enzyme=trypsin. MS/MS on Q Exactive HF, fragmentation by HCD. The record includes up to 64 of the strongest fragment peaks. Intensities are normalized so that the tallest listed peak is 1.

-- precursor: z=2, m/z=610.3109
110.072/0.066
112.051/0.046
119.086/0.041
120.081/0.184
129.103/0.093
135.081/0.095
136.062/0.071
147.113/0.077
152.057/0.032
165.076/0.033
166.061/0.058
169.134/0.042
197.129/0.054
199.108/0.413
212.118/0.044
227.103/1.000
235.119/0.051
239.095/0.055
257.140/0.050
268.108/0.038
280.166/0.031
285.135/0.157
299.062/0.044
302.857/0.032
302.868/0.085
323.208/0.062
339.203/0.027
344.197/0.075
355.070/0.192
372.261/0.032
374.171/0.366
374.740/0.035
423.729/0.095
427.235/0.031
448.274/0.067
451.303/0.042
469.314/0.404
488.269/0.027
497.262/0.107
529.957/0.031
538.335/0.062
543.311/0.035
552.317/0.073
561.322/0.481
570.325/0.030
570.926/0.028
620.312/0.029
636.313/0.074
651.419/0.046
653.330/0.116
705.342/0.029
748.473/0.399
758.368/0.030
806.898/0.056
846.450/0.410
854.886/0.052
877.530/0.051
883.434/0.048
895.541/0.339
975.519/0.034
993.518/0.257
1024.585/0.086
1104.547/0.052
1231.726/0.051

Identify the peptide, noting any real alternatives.
PEFPLS(+79.97)PPKK
Confidence in the match: 99%

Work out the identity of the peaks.
y1 +K 147.11; y3 +PK 372.26; y4 +P 469.31; y5 +S(+79.97) 636.31; y7 +PL 846.45; y7(2+) 423.73; y8 +F 993.52; y8(2+) 497.26; b2 +PE 227.10; b3 +F 374.17; y1-H2O 129.10; y4-H2O 451.30; y5-H3PO4 538.34; y6-H3PO4 651.42; y7-H3PO4 748.47; y7-H3PO4(2+) 374.74; y8-H3PO4 895.54; y8-H3PO4(2+) 448.27; y9-H3PO4 1024.59; y9-H2O 1104.55; b6-H3PO4 653.33; b9-H3PO4(2+) 488.27; a2 199.11; precursor-H3PO4(2+) 561.32; int. PPK 323.21; immonium F 120.08

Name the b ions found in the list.
b2 and b3.

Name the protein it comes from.
Stathmin (STMN1, P16949), residues 33 to 42.

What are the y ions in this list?
y1, y3, y4, y5, y7 and y8.